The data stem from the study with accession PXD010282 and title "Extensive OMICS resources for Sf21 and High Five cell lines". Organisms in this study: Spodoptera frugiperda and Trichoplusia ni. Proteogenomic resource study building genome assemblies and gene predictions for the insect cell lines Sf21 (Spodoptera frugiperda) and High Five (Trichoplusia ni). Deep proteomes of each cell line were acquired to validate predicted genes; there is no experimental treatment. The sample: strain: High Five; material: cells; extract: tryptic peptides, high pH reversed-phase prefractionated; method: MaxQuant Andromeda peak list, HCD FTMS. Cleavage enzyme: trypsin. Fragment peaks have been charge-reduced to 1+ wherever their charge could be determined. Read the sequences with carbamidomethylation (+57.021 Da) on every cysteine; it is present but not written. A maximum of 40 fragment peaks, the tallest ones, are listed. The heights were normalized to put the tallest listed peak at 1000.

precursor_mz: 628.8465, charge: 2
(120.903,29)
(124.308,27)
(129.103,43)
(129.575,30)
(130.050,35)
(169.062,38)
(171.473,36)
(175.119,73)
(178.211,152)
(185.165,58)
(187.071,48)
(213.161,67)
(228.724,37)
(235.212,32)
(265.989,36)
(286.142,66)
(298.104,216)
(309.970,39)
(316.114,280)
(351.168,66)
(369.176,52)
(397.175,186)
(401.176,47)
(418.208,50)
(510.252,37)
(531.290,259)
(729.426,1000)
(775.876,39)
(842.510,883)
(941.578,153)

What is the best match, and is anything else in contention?
EGEVIVVINER
ID confidence: very strong

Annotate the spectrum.
169.062: b2-H2O; 175.119: y1; 185.165: internal VI-CO; 187.071: b2; 213.161: internal VI; 286.142: internal GEV; 298.104: b3-H2O; 316.114: b3; 397.175: b4-H2O; 401.176: y3-NH3; 418.208: y3; 510.252: b5-H2O; 531.290: y4; 729.426: y6; 842.510: y7; 941.578: y8